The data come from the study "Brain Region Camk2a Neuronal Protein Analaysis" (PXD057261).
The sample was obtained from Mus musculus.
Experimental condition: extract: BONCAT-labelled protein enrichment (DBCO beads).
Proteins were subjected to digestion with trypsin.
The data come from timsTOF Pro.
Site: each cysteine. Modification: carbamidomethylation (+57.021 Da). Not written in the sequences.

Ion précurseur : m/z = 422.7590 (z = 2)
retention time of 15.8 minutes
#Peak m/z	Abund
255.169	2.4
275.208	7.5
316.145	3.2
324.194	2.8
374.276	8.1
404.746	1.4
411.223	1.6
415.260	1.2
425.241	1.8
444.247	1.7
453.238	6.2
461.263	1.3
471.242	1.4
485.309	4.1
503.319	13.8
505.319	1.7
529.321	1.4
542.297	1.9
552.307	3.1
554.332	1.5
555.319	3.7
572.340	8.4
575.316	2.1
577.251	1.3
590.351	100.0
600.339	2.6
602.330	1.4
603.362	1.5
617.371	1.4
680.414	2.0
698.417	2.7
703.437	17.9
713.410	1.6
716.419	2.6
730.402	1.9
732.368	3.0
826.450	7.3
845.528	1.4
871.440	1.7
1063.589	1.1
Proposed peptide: [Formyl]-LLSEVKK (confidence 85%)
Formula: C38H69N9O12; Mass error: -3.7 ppm; Measured neutral mass: 843.503 Da
Explained peaks: y5 at 590.35 | y6 at 703.44 | y4 at 503.32 | y5-H2O at 572.34 | y3 at 374.28 | y2 at 275.21 | b4-H2O at 453.24 | y4-H2O at 485.31 | b5-H2O at 552.31 | b3-H2O at 324.19 | b6 at 698.42 | b2 at 255.17 | int(SEVK) at 444.25 | b4 at 471.24